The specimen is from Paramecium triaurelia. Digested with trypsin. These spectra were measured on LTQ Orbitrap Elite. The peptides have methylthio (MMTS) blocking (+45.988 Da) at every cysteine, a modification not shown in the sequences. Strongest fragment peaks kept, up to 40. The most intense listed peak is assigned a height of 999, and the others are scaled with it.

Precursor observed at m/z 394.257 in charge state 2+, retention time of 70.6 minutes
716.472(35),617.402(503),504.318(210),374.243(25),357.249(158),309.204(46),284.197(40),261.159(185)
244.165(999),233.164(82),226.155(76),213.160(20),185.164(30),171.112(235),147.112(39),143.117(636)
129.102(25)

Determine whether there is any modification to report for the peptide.
No, there is none to report.

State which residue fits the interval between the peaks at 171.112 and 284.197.
A gap of 113.085 fits leucine or isoleucine (L/I), residue mass 113.084.

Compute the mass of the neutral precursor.
Applying (m/z − 1.00728) × 2 yields 786.499 Da.

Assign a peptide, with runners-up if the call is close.
AVLFIPK (confidence 99%)

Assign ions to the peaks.
147.112 [y_1], 244.165 [y_2], 357.249 [y_3], 504.318 [y_4], 617.402 [y_5], 309.204 [y_5²⁺], 716.472 [y_6], 171.112 [b_2], 284.197 [b_3], 129.102 [y_1-H2O], 226.155 [y_2-H2O], 143.117 [a_2], 185.164 [internal-VL-CO], 213.160 [internal-VL], 233.164 [internal-LF-CO], 261.159 [internal-LF], 374.243 [internal-LFI]

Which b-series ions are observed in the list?
b2 and b3.